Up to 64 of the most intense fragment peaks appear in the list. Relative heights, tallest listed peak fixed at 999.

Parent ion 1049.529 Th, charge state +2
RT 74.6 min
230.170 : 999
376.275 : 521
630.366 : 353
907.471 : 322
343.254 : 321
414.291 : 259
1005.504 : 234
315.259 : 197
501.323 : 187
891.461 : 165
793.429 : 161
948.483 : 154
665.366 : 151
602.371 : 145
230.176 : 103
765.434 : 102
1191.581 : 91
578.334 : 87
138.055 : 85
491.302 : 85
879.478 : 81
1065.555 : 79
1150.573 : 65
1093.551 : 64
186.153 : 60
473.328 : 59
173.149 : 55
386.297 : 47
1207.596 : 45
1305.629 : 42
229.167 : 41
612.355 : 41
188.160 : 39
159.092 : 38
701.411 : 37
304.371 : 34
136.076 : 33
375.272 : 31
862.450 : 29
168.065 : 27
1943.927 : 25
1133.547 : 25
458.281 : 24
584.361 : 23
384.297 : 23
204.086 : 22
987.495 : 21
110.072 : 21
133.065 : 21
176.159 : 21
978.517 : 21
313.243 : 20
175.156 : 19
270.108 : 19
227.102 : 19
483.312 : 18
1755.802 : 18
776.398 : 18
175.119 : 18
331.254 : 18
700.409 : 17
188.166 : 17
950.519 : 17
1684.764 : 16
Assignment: (tmt)-LASEYNWGGPESSDK(tmt)
Confidence: almost certain, 99%
Mods: a TMT 6/10/11-plex tag on the N-terminus and a TMT 6/10/11-plex tag on K15
Molecular formula: C87[13C]8H142N20[15N]2O31
Monoisotopic mass: 2097.0420 Da
From protein: N-terminal kinase-like protein (SCYL1, Q96KG9)
Protein's organism: Homo sapiens
Observed mass: 2097.043 Da
Stretches of unproven order: P10-E11
Annotation: whole tag at 230.170, y_1 at 376.275, b_4 at 630.366, b_6 at 907.471, b_1 at 343.254, b_2 at 414.291, y_8 at 1005.504, a_1 at 315.259, b_3 at 501.323, y_6 at 891.461, b_5 at 793.429, y_7 at 948.483, y_4 at 665.366, a_4 at 602.371, a_5 at 765.434, y_9 at 1191.581, y_3 at 578.334, y_2 at 491.302, a_6 at 879.478, a_7 at 1065.555, b_8 at 1150.573, b_7 at 1093.551, a_3 at 473.328, a_2 at 386.297, b_9 at 1207.596, y_10 at 1305.629, b_4-H2O at 612.355, immonium W at 159.092, immonium Y at 136.076, b_8-NH3 at 1133.547, y_8-H2O at 987.495, PE internal at 227.102, b_3-H2O at 483.312, y_14 at 1755.802, y_5-H2O at 776.398, y_13 at 1684.764

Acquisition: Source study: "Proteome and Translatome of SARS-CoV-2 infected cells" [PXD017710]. The sample was prepared from Homo sapiens. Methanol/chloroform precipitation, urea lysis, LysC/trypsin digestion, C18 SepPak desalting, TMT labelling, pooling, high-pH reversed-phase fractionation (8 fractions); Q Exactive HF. Recorded for this sample: run type: fraction series; material: cells; fraction: 3. Enzymatic digestion was performed using trypsin. Fragment spectra were generated by HCD and measured on Q Exactive HF.